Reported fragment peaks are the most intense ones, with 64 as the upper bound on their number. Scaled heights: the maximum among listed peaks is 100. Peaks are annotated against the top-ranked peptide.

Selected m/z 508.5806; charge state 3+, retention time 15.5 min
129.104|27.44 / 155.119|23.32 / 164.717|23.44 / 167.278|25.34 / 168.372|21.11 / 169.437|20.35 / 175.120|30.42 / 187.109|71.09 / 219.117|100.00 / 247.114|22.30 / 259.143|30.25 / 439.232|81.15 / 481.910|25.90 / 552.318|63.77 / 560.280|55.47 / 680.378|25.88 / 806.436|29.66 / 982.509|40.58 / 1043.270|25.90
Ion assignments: y1 175.120, int. VS 187.109, a2 219.117, b2 247.114, y2-NH3 259.143, y3 439.232, y4 552.318, y9^2 560.280, y5 680.378, y8 982.509
Interpretation: M[Oxidation]VSAHSSQQIYTR
Assignment confidence: very high, 99%
Modified residues: oxidation on M1
Mass error: +0.1 ppm
Explained intensity: 70%
Cleavages seen: 7 of 12
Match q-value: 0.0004

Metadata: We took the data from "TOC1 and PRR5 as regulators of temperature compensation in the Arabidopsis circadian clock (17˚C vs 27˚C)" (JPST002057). The sample derives from Arabidopsis thaliana. Digestion protease: trypsin. Spectra were recorded on Orbitrap Exploris 480 using HCD fragmentation.